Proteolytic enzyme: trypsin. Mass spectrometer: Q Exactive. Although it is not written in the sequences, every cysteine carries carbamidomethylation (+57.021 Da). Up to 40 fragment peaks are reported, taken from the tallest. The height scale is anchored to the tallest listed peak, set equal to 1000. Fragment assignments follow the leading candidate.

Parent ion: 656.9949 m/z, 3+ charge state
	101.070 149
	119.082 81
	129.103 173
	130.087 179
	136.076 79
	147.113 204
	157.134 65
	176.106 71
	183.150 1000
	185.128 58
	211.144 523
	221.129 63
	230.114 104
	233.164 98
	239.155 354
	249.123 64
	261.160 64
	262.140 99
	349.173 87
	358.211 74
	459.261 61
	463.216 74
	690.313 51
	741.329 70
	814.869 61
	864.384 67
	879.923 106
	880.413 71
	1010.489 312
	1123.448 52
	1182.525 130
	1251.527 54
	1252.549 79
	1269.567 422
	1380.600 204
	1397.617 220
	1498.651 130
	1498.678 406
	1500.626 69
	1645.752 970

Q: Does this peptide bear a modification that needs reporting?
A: No, none to report.

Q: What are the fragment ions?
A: Imm-Q at 101.070, y1-H2O at 129.103, y1-NH3 at 130.087, Imm-Y at 136.076, y1 at 147.113, a2 at 183.150, b2 at 211.144, internal-FT-CO at 221.129, internal-TQ at 230.114, internal-IF-CO at 233.164, internal-FT at 249.123, internal-IF at 261.160, y2 at 262.140, y3 at 349.173, internal-PIF at 358.211, internal-PIFT at 459.261, y4 at 463.216, y12-H2O^2 at 690.313, y13-NH3^2 at 741.329, y14-NH3^2 at 814.869, y15^2 at 879.923, y8 at 1010.489, y10 at 1182.525, y11-NH3 at 1252.549, y11 at 1269.567, y12-NH3 at 1380.600, y12 at 1397.617, y13 at 1498.678, y14 at 1645.752

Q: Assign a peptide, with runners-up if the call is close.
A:
1) IPIFTQSGDDRYLNSDK (almost certain, 99%)

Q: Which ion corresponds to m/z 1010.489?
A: The ion y8 accounts for m/z 1010.489: the last 8 residues (DRYLNSDK), charge 1+.